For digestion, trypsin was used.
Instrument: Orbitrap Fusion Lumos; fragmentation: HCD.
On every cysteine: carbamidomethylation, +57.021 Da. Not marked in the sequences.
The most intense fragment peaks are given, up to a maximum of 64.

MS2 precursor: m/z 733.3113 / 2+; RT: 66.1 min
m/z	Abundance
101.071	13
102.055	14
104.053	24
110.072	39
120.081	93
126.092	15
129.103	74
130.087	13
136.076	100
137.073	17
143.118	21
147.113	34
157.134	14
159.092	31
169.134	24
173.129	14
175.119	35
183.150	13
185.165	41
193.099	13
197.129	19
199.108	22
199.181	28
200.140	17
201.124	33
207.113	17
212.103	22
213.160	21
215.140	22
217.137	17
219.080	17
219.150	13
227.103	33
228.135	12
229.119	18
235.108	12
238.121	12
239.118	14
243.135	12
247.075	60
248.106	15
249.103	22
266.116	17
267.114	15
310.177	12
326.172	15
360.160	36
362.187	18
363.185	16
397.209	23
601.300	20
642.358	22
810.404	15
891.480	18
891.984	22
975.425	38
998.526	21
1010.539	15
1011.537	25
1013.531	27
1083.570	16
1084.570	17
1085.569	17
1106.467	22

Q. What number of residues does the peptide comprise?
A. A total of 12 residues.

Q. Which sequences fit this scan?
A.
#1 MDLMDQMGFSYK 99%

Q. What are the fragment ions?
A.
  101.071 Imm-Q
  104.053 Imm-M
  120.081 Imm-F
  129.103 y1-H2O
  130.087 y1-NH3
  136.076 Imm-Y
  147.113 y1
  219.080 a2
  247.075 b2
  310.177 y2
  360.160 b3
  397.209 y3
  601.300 y5
  975.425 y8
  1106.467 y9